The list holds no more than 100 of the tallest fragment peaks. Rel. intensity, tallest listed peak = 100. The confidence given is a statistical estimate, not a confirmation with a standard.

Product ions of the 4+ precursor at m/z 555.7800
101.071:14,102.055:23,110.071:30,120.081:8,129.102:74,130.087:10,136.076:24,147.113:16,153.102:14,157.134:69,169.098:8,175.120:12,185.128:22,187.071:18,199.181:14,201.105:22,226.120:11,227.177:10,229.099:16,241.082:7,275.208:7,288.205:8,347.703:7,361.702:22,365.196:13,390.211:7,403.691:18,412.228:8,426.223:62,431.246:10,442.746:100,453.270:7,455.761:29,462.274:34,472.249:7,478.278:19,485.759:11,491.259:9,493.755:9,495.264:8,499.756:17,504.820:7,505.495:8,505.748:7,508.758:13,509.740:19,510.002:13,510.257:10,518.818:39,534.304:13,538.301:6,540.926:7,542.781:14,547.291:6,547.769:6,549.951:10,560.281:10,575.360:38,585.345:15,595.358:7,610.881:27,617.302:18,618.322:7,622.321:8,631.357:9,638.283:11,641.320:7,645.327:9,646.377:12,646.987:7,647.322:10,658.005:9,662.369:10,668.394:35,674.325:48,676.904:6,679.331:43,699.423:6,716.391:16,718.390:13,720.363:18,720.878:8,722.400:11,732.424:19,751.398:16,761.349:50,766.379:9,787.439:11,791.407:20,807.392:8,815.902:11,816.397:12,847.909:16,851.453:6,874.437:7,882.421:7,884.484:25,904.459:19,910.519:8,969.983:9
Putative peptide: AIPMIYNKM[Oxidation]DHEVQGAMKK
Estimated confidence: secure
Modifications: oxidation on M9
Molecular formula: C96H158N26O28S3
Calculated mass: 2219.0901 Da
Backbone bonds with an ion: 9 of 18
Source protein: Peptidase M16 domain protein (Amuc_0576, B2UPD6)
Location: 619-637
Protein's organism: Akkermansia muciniphila
Neutral mass: 2219.091 Da
Stretches of unproven order: A1-I2, N7-V13, G15-M17
What each peak is: 129.102: y1-H2O | 157.134: a2 | 679.331: y17+++ | 110.071: imm H | 136.076: imm Y | 102.055: imm E | 185.128: b2 | 904.459: y15++ | 847.909: y14++ | 147.113: y1 | 101.071: imm Q | 534.304: y5 | 662.369: y6 | 130.087: y1-NH3 | 647.322: y16+++ iso1 | 969.983: y16++ | 766.379: y13++ | 645.327: y6-NH3 | 505.748: y9-NH3++ | 275.208: y2 | 646.987: y16+++

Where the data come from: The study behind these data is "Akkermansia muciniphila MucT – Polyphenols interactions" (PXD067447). Taxonomy: Akkermansia muciniphila ATCC BAA-835. Recorded for this sample: strain: MucT (ATCC BAA-835); material: cells; medium: basal medium; treatment: vehicle control; time: 21 h. The peptides come from proteins digested with trypsin. MS2 spectra: HCD, acquired on Orbitrap Exploris 480.